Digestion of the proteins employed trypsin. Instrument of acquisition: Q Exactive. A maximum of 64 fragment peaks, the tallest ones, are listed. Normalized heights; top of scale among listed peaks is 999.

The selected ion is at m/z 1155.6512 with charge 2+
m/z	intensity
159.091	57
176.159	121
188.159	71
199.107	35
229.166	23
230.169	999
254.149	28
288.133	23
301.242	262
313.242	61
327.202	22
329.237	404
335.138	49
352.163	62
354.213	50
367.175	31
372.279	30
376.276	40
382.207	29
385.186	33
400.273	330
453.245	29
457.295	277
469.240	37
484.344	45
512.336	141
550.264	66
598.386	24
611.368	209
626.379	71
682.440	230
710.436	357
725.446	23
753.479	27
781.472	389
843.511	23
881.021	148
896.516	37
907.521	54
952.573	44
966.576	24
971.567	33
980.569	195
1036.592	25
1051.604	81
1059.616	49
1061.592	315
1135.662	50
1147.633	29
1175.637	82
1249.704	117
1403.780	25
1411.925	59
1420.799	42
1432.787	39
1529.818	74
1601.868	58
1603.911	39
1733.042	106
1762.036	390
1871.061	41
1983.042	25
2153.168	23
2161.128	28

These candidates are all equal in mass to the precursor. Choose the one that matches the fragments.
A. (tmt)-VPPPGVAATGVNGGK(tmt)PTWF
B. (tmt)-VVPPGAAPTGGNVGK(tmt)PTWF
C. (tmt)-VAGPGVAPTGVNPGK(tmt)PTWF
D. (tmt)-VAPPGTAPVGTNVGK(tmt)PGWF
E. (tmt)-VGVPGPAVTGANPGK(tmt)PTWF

C, which is (tmt)-VAGPGVAPTGVNPGK(tmt)PTWF.

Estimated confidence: 99%
Labelled peaks: 352.163 = y2, 550.264 = y4, 907.521 = y5, 1061.592 = y7, 1175.637 = y8, 1529.818 = y12, 329.237 = b1, 400.273 = b2, 457.295 = b3, 611.368 = b5, 710.436 = b6, 781.472 = b7, 1036.592 = b10, 1135.662 = b11, 1249.704 = b12, 1403.780 = b14, 881.021 = b15++, 301.242 = a1, 372.279 = a2, 682.440 = a6, 753.479 = a7, 199.107 = internal-PT, 254.149 = internal-PGV, 288.133 = internal-TW, 367.175 = internal-PTW-H2O, 385.186 = internal-PTW, 469.240 = internal-PTGVN, 512.336 = internal-PGK(tmt), 626.379 = internal-NPGK(tmt), 896.516 = internal-PGK(tmt)PTW, 159.091 = immonium W, 230.169 = cleaved tag